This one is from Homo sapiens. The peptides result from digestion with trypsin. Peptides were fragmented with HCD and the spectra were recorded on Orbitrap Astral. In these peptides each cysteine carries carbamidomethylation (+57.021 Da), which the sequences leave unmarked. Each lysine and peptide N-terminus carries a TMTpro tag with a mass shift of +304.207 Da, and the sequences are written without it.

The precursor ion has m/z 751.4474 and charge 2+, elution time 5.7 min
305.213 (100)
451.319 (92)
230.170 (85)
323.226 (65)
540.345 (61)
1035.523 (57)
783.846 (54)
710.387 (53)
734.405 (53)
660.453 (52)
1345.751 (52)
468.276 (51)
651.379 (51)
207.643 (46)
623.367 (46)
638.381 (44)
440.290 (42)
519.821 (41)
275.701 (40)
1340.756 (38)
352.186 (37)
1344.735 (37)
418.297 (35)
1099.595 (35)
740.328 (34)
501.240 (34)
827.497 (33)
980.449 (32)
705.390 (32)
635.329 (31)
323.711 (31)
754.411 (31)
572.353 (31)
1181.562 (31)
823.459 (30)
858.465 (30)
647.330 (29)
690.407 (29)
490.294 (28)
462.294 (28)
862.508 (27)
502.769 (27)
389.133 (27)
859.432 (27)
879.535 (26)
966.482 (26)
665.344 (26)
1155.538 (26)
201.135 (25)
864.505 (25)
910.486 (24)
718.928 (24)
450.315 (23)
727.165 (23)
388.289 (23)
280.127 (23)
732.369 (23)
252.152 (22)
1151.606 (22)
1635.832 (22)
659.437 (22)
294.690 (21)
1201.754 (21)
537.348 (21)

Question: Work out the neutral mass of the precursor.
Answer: Applying (m/z − 1.00728) × 2 yields 1500.880 Da.

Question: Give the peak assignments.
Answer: 451.32 y1 +K | 623.37 y3 +GD | 864.51 y5 +IQ | 468.28 b1 +Y | 638.38 b3 +LG | 734.41 y4-NH3 | 305.21 intact tag

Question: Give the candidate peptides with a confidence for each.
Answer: YLGIQGDK
Match probability: 90%

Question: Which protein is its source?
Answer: Thioredoxin reductase 3 (TXNRD3, Q86VQ6), residues 311 to 318.

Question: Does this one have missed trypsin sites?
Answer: The peptide contains none.